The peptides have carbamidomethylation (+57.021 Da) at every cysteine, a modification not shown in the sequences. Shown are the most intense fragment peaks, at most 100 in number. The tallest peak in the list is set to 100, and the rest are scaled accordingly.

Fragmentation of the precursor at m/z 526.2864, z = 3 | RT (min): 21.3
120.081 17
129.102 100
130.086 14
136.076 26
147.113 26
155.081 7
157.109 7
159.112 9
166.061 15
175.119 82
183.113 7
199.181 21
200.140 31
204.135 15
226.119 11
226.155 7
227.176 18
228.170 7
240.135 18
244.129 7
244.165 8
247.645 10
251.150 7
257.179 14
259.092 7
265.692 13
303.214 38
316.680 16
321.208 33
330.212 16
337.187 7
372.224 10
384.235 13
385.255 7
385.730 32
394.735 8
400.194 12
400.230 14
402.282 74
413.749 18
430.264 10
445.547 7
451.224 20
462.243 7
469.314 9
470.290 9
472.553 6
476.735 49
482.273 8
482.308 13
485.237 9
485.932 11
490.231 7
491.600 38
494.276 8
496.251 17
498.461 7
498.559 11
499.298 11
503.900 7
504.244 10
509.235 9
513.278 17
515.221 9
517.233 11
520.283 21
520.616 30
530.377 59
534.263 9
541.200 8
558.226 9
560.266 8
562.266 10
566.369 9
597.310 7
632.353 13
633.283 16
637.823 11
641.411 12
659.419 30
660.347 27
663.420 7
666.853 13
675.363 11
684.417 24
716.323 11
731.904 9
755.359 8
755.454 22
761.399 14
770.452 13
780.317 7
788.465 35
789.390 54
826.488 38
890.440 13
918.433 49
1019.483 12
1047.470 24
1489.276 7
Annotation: 120.081 [Imm-F], 157.109 [y1-H2O], 175.119 [y1], 200.140 [a2], 228.170 [int(KV)], 257.179 [y4-NH3++], 259.092 [int(EE)], 265.692 [y4++], 303.214 [y2], 321.208 [y5-H2O++], 330.212 [y5++], 384.235 [b3], 385.255 [y3-NH3], 385.730 [y6-H2O++], 394.735 [y6++], 402.282 [y3], 496.251 [b4-NH3], 513.278 [b4], 520.283 [precursor-H2O+++], 520.616 [precursor-NH3+++], 530.377 [y4], 562.266 [int(REFE)], 597.310 [y9++], 632.353 [a5], 637.823 [b10++], 641.411 [y5-H2O], 659.419 [y5], 660.347 [b5], 666.853 [y10-NH3++], 675.363 [y10++], 731.904 [y11++], 761.399 [a6], 770.452 [y6-H2O], 788.465 [y6], 789.390 [b6], 890.440 [a7], 918.433 [b7], 1019.483 [a8], 1047.470 [b8]
Putative peptide: NIREFEEEKVKR
Est. probability: 99%
Precursor error: +0.3 ppm
Intensity explained: 51%
Bonds covered: 11 of 11
Observed mass: 1575.837 Da
Apparently also in the isolation window: LLAAGKVPQR, charge 2, m/z 526.83; its peaks: 227.176 [b2], 400.230 [y3], 499.298 [y4], 684.417 [y6], 755.454 [y7], 826.488 [y8]

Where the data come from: Species: Homo sapiens. Sample conditions: clinical group: histologically normal; time: fetal; material: ovary; extract: basic reversed-phase peptide fractionation; method: basic reversed-phase fractionation, LTQ Orbitrap Elite; fraction: 12. Digestion protease: trypsin. Ions fragmented via HCD.